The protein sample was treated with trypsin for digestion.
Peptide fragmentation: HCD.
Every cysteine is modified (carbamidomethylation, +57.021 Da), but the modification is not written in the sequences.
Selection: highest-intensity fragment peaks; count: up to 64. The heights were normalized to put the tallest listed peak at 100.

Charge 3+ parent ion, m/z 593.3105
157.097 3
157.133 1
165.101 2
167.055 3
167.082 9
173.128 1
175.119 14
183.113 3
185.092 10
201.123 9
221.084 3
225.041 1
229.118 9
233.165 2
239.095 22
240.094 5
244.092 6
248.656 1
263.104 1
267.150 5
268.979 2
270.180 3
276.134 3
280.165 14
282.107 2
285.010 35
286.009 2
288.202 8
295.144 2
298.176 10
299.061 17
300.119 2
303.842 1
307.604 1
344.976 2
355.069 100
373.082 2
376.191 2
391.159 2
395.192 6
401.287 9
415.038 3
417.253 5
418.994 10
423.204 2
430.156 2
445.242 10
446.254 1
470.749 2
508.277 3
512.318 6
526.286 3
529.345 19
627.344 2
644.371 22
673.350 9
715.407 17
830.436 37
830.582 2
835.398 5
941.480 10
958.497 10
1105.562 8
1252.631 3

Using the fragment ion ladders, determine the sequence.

Precursor m/z 593.3105, charge 3+, neutral mass 1776.910 Da.

y series, read from the C-terminus, beginning at water plus a proton (19.018):
y1 175.119: +156.101 = R
y2 288.202: +113.083 = L/I
y3 401.287: +113.085 = L/I
y4 529.345: +128.058 = Q
y5 644.371: +115.026 = D
y6 715.407: +71.036 = A
y7 830.436: +115.029 = D
y8 958.497: +128.061 = Q
y9 1105.562: +147.065 = F
y10 1252.631: +147.069 = F
How far from the last y ion to MH+? 525.29 = residues not identified by this step

b ladder from the N-terminus, baseline proton = 1.007:
b2 229.118: +228.111 = a gap that fits D + L/I, or E + V, or M + P (order open)
b? 526.286: +297.168 = residues not identified by this step
b? 673.350: +147.064 = F

Reading, N- to C-terminus: [228.111 Da][297.168 Da]FFQDADQLLR (unresolved stretches are given as masses). Leu and Ile weigh the same, so both are written L.

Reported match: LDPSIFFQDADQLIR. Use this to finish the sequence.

228.111: LD, 228.111 by calculation
297.168: PSI, 297.169 by calculation
Whole peptide: calculated 1776.905 Da, measured 1776.910.

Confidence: 99%
Ions assigned:
mz,ion
830.436,y7
644.371,y5
529.345,y4
715.407,y6
175.119,y1
185.092,internal-PS
445.242,internal-PSIF
958.497,y8
298.176,a3
673.350,b6
201.123,a2
401.287,y3
167.082,internal-PS-H2O
229.118,b2
288.202,y2
1105.562,y9
395.192,b4-H2O
512.318,y4-NH3
244.092,internal-QD
267.150,internal-FF-CO
157.097,internal-PS-CO
1252.631,y10
526.286,b5
508.277,b5-H2O
276.134,internal-FQ
295.144,internal-FF
627.344,y5-NH3
391.159,internal-FQD
470.749,y8-H2O 2+
282.107,internal-DPS-H2O
430.156,internal-QDAD
300.119,internal-DPS
423.204,internal-FFQ